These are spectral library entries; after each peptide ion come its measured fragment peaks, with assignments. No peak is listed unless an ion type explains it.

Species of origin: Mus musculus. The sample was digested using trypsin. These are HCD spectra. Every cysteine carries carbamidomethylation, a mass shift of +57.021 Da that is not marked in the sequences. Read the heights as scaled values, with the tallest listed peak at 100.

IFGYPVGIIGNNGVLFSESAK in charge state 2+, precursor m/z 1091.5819
169.13 21 internal PV-CO
197.13 20 internal PV
233.16 38 a2+
254.15 28 internal PVG
261.16 49 b2+
305.18 10 y3+
318.18 96 b3+
367.23 43 internal PVGI
368.16 10 internal FGY
434.22 10 y4+
453.25 52 a4+
480.32 24 internal PVGII
481.24 11 b4+
521.25 35 y5+
668.32 34 y6+
677.36 8 b6+
734.38 12 b7+
781.41 42 y7+
847.48 11 b8+
851.46 55 y17++
937.50 20 y9+
1051.54 16 y10+
1165.58 17 y11+
1205.58 9 y12-NH3+
1222.60 100 y12+
1335.69 82 y13+
1448.77 19 y14+
1505.80 62 y15+
1701.92 83 y17+
Certainty: 99%